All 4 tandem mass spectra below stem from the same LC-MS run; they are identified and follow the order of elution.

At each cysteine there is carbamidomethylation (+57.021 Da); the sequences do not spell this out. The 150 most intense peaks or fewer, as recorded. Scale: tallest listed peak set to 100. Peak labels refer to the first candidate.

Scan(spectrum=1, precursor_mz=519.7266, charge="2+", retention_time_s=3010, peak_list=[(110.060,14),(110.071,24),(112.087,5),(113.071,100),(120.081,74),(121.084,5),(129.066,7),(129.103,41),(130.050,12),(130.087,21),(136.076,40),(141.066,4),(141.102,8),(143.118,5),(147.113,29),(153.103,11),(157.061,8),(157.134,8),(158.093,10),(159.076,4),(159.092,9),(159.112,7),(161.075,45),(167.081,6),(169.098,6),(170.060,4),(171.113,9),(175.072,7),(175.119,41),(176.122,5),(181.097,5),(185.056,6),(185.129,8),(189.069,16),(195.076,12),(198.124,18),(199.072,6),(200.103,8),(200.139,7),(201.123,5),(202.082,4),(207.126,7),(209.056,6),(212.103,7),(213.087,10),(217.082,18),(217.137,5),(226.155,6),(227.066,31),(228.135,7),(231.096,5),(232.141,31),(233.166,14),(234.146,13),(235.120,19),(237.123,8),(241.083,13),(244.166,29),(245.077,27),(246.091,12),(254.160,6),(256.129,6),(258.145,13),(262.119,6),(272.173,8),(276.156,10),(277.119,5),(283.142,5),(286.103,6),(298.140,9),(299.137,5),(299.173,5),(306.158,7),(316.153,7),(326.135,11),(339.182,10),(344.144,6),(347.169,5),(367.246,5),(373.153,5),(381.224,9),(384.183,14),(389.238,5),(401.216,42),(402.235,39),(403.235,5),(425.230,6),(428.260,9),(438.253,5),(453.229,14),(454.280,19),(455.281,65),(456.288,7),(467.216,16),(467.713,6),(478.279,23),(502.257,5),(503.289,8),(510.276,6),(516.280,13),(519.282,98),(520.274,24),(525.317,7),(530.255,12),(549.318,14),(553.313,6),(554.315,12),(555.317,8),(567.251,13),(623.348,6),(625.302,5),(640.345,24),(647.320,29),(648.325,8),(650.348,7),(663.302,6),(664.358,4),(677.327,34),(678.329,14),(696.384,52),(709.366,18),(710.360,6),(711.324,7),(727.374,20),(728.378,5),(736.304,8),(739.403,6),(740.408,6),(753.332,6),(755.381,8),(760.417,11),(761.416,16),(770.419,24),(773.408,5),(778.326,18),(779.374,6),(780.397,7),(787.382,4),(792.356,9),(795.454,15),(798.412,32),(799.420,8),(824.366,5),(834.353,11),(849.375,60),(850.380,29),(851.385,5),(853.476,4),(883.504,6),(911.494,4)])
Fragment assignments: 175.119: y(1) +R | 401.216: y(3) +PE | 530.255: y(4) +E | 677.327: y(5) +F | 792.356: y(6) +D | 849.375: y(7) +G | 189.069: b(2) +GM | 246.091: b(3) +G | 158.093: y(1)-NH3 | 161.075: a(2) | 112.087: imm(R-NH3) | 120.081: imm(F) | 121.084: imm(F) M+1 | 176.122: y(1) M+1 | 678.329: y(5) M+1 | 850.380: y(7) M+1 | 851.385: y(7) M+2
Interpretation: GMGDFEPER picked at isotope +1, very high

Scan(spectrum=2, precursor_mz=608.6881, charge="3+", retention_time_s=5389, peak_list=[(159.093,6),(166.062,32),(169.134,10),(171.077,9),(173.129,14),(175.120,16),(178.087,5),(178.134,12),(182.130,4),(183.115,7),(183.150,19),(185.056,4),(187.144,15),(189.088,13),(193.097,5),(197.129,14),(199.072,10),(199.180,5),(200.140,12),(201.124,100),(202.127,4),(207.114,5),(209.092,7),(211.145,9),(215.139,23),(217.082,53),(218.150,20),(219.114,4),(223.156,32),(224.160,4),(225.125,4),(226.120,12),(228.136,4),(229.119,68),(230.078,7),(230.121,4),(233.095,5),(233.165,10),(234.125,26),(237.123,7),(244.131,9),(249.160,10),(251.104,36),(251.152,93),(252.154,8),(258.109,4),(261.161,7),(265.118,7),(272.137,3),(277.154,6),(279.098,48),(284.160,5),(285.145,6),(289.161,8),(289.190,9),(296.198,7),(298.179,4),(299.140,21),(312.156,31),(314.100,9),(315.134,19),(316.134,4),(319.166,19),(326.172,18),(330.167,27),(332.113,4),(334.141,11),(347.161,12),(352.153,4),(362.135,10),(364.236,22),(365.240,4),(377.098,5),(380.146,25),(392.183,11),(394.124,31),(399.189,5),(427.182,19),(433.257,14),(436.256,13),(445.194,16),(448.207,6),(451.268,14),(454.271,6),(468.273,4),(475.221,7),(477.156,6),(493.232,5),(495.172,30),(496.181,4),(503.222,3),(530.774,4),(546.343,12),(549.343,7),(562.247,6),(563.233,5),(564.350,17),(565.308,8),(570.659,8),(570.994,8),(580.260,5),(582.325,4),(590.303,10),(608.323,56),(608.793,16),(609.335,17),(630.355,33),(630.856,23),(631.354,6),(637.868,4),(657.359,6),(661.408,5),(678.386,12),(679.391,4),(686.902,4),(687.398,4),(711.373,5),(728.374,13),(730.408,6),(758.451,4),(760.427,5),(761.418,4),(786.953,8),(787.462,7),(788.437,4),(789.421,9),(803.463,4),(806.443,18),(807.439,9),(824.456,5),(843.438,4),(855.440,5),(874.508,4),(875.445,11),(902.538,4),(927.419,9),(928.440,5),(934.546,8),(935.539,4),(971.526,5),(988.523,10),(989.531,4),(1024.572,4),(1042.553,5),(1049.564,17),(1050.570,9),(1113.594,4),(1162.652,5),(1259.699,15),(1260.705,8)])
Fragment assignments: 218.150: y(2) +AK | 289.190: y(3) +A | 436.256: y(4) +F | 549.343: y(5) +I | 678.386: y(6) +E | 806.443: y(7) +Q | 934.546: y(8) +K | 1049.564: y(9) +D | 1162.652: y(10) +I | 1259.699: y(11) +P | 630.355: y(11) 2+ | 686.902: y(12) 2+ +L | 730.408: y(13) 2+ +S | 786.953: y(14) 2+ +L | 570.659: y(15) 3+ +H | 251.152: b(2) +LH | 364.236: b(3) +L | 451.268: b(4) +S | 564.350: b(5) +L | 661.408: b(6) +P | 637.868: b(11) 2+ | 803.463: b(14) 2+ +IFA | 200.140: y(2)-H2O | 201.124: y(2)-NH3 | 788.437: y(7)-H2O | 789.421: y(7)-NH3 | 433.257: b(4)-H2O | 546.343: b(5)-H2O | 223.156: a(2) | 298.179: internal-SLP | 326.172: internal-PID | 454.271: internal-PIDK | 582.325: internal-PIDKQ | 711.373: internal-PIDKQE | 202.127: y(2)-NH3 M+1 | 224.160: a(2) M+1 | 252.154: b(2) M+1 | 365.240: b(3) M+1 | 570.994: y(15) 3+ M+1 | 630.856: y(11) 2+ M+1 | 631.354: y(11) 2+ M+2 | 679.391: y(6) M+1 | 687.398: y(12) 2+ M+1 | 807.439: y(7) M+1 | 1050.570: y(9) M+1 | 1260.705: y(11) M+1
Interpretation: LHLSLPIDKQEIFAAK picked at isotope +1, very high

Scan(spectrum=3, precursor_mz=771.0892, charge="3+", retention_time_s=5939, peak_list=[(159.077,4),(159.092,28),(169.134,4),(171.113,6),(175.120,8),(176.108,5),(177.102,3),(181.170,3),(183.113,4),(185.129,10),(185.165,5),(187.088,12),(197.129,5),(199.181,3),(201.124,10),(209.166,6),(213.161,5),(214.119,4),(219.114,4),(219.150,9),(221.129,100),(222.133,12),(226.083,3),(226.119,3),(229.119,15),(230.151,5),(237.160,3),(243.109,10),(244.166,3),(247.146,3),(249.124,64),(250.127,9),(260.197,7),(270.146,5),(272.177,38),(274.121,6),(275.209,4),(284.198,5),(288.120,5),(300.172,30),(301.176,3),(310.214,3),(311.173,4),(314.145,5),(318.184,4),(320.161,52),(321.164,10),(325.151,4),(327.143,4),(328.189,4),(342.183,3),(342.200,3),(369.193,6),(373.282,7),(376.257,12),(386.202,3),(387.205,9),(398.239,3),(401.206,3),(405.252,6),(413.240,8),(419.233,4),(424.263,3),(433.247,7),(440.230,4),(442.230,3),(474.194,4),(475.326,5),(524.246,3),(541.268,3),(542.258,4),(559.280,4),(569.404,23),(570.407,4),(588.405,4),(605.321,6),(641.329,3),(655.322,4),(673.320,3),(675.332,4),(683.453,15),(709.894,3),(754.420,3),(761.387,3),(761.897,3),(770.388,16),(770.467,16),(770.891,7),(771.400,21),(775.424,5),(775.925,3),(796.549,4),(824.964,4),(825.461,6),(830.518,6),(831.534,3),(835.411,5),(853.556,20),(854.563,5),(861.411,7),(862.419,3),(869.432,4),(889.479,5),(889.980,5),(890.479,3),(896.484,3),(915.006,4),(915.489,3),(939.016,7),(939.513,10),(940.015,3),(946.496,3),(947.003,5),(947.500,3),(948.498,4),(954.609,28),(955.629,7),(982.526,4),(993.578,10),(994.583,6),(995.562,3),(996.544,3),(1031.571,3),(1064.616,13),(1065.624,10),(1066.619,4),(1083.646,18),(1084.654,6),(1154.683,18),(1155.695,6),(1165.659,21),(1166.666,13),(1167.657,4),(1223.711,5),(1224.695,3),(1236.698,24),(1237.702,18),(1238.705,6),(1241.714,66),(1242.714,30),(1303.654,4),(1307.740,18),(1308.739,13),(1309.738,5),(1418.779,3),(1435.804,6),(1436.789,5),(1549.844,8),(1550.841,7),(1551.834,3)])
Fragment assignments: 275.209: y(2) +KK | 376.257: y(3) +T | 475.326: y(4) +V | 588.405: y(5) +L | 830.518: y(7) +NQ | 993.578: y(8) +Y | 1064.616: y(9) +A | 1165.659: y(10) +T | 1236.698: y(11) +A | 1307.740: y(12) +A | 1435.804: y(13) +Q | 1549.844: y(14) +N | 775.424: y(14) 2+ | 824.964: y(15) 2+ +V | 889.479: y(16) 2+ +E | 939.016: y(17) 2+ +V | 995.562: y(18) 2+ +I | 249.124: b(2) +TF | 320.161: b(3) +A | 433.247: b(4) +I | 1418.779: y(13)-NH3 | 709.894: y(13)-NH3 2+ | 221.129: a(2) | 405.252: a(4) | 284.198: internal-AIV | 314.145: internal-NQA | 328.189: internal-VEV | 413.240: internal-AIVE | 442.230: internal-VEVN | 222.133: a(2) M+1 | 250.127: b(2) M+1 | 321.164: b(3) M+1 | 775.925: y(14) 2+ M+1 | 825.461: y(15) 2+ M+1 | 889.980: y(16) 2+ M+1 | 890.479: y(16) 2+ M+2 | 939.513: y(17) 2+ M+1 | 940.015: y(17) 2+ M+2 | 994.583: y(8) M+1 | 1065.624: y(9) M+1 | 1066.619: y(9) M+2 | 1166.666: y(10) M+1 | 1237.702: y(11) M+1 | 1238.705: y(11) M+2 | 1308.739: y(12) M+1 | 1309.738: y(12) M+2 | 1550.841: y(14) M+1 | 1551.834: y(14) M+2
Interpretation: TFAIVEVNQAATAYNQLVTKK picked at isotope +2, very high

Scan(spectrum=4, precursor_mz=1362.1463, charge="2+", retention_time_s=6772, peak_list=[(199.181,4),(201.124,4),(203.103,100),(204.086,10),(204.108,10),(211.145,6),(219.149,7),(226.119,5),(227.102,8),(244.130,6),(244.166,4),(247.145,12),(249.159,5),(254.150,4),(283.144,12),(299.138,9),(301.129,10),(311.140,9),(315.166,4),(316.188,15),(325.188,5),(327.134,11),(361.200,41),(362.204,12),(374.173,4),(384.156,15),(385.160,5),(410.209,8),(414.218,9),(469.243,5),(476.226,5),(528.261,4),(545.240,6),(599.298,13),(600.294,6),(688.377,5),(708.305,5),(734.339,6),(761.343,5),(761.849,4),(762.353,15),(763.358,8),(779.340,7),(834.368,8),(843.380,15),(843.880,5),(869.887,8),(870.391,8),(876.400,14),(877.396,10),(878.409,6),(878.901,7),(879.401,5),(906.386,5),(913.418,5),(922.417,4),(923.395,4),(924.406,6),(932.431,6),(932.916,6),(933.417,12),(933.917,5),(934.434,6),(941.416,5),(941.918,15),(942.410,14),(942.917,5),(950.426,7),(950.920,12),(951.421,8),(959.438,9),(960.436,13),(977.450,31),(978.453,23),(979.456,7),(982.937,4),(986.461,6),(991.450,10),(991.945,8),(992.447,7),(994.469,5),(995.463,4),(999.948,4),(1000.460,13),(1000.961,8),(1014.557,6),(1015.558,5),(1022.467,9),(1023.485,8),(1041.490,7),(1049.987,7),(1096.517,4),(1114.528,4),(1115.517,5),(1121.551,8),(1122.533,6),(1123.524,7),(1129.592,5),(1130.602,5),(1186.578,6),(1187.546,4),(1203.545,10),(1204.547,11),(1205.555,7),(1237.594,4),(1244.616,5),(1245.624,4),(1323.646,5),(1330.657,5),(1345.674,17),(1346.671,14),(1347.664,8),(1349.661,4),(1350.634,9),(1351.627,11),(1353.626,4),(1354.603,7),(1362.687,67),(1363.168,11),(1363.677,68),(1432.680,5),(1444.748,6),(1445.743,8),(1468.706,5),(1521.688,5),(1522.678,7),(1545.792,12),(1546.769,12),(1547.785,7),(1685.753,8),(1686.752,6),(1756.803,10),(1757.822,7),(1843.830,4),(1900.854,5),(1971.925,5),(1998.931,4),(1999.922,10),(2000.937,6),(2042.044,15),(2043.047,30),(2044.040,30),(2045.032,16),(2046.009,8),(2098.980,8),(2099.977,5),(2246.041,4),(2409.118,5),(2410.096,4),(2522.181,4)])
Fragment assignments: 203.103: y(2) +PS | 316.188: y(3) +L | 301.129: b(2) +YH | 414.218: b(3) +L | 528.261: b(4) +N | 599.298: b(5) +A | 762.353: b(6) +Y | 876.400: b(7) +N | 977.450: b(8) +T | 1203.545: b(10) +PE | 1350.634: b(11) +F | 1521.688: b(13) +GN | 761.343: b(13) 2+ | 950.426: b(17) 2+ | 1998.931: b(18) +V | 999.948: b(18) 2+ | 1204.547: b(21) 2+ +VFY | 959.438: b(8)-H2O | 960.436: b(8)-NH3 | 834.368: b(14)-NH3 2+ | 869.887: b(15)-NH3 2+ | 941.416: b(17)-H2O 2+ | 941.918: b(17)-NH3 2+ | 991.450: b(18)-NH3 2+ | 1114.528: b(20)-NH3 2+ | 1353.626: p-NH3 2+ | 226.119: internal-SGV-H2O | 244.130: internal-SGV | 315.166: internal-ASGV | 374.173: internal-PEF | 410.209: internal-VFY | 545.240: internal-PEFGN | 708.305: internal-PEFGNY | 204.108: y(2) M+1 | 761.849: b(13) 2+ M+1 | 763.358: b(6) M+1 | 870.391: b(15)-NH3 2+ M+1 | 877.396: b(7) M+1 | 950.920: b(17) 2+ M+1 | 951.421: b(17) 2+ M+2 | 978.453: b(8) M+1 | 979.456: b(8) M+2 | 991.945: b(18)-NH3 2+ M+1 | 992.447: b(18)-NH3 2+ M+2 | 1351.627: b(11) M+1 | 1999.922: b(18) M+1 | 2000.937: b(18) M+2
Interpretation: YHLNAYNTPEFGNYASGVVFYLPS, very high

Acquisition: Organism: Bombyx mori. Sample details: material: whole animal; time: pupa, day 3 post-pupation; stage: pupa. Peptides were generated by digestion with trypsin. Run on Orbitrap Exploris 480, fragmented with HCD.